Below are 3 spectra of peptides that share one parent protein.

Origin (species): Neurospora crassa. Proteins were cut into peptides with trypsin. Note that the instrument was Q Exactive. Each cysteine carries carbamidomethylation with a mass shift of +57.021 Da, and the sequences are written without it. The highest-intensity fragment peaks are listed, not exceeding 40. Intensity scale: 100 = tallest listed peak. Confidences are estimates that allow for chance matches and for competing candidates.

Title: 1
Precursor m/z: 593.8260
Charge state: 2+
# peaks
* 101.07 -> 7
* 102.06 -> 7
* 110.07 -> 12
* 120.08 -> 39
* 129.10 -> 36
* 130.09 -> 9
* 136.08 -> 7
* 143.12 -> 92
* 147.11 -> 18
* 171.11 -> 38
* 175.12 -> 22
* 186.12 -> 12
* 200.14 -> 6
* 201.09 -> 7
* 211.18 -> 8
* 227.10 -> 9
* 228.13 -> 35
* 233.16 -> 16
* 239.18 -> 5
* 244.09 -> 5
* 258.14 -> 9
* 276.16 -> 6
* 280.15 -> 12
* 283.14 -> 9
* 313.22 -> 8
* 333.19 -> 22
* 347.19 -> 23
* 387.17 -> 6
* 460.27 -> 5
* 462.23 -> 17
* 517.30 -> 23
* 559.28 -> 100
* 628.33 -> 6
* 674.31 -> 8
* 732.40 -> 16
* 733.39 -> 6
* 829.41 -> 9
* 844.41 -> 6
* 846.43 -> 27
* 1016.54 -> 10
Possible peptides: {"GLGLNSQGIAEK": "confident, 99%"}
Ion assignments:
- 143.12: a2
- 171.11: b2
- 129.10: y1-H2O
- 228.13: b3
- 846.43: y8
- 517.30: y5
- 347.19: y3
- 147.11: y1
- 732.40: y7
- 1016.54: y10
- 258.14: y2-H2O
- 130.09: y1-NH3
- 829.41: y8-NH3
- 101.07: immonium Q
- 201.09: int(AE)
- 102.06: immonium E
- 387.17: int(NSQG)
- 628.33: y6-NH3
- 276.16: y2
- 200.14: a3
- 460.27: y4

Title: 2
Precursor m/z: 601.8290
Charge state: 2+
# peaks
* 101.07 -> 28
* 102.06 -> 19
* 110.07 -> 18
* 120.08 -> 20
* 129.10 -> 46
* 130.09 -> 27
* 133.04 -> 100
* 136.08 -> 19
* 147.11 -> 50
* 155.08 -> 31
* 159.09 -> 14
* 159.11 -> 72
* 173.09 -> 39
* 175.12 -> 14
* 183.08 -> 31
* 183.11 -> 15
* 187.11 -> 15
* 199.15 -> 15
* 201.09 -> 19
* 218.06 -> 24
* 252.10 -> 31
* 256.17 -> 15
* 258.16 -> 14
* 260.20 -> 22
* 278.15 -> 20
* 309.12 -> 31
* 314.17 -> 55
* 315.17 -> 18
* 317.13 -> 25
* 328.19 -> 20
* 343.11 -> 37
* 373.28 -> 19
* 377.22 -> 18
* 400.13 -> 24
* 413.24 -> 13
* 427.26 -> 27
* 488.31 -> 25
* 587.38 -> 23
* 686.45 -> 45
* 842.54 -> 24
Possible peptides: {"EACGVVVDLIK": "confident, 99%"}
Ion assignments:
- 133.04: immonium C(cam)
- 314.17: int(VVD)
- 147.11: y1
- 129.10: y1-H2O
- 686.45: y6
- 173.09: a2
- 343.11: b3-H2O
- 183.08: b2-H2O
- 427.26: int(VVDL)
- 130.09: y1-NH3
- 317.13: int(CGV)
- 488.31: y4
- 400.13: b4-H2O
- 842.54: y8
- 587.38: y5
- 260.20: y2
- 328.19: int(VDL)
- 102.06: a1
- 201.09: b2
- 373.28: y3
- 256.17: int(GVV)
- 413.24: int(VVVD)

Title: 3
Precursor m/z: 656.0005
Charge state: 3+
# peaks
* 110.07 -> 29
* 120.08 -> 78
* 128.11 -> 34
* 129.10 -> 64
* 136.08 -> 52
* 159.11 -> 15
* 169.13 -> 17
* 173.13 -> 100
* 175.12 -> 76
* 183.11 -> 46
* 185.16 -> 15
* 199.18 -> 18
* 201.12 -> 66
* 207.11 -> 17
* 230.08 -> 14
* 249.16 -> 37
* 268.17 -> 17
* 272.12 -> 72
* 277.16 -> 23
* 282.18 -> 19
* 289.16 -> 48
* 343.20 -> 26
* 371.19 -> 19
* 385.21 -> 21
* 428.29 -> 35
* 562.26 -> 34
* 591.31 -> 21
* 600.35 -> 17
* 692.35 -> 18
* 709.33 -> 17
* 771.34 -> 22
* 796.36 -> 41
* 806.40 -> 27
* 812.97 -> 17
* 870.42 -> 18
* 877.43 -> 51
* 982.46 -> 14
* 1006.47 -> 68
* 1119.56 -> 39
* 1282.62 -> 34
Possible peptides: {"VTVGDVIYIEANTGACKR": "probable, 90%"}
Ion assignments:
- 173.13: a2
- 175.12: y1
- 272.12: int(VGD)
- 1006.47: y9
- 201.12: b2
- 136.08: immonium Y
- 877.43: y8
- 183.11: b2-H2O
- 1119.56: y10
- 249.16: int(IY-CO)
- 1282.62: y11
- 806.40: y7
- 277.16: int(IY)
- 591.31: y5
- 385.21: int(GDVI)
- 371.19: int(VGDV)
- 282.18: b3-H2O
- 692.35: y6

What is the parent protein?
RuvB-like helicase 1 (hel-1, Q8WZS3).

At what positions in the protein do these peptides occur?
GLGLNSQGIAEK (24-35), EACGVVVDLIK (48-58), VTVGDVIYIEANTGACKR (186-203).

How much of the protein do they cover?
41 of 458 residues, which is 9%.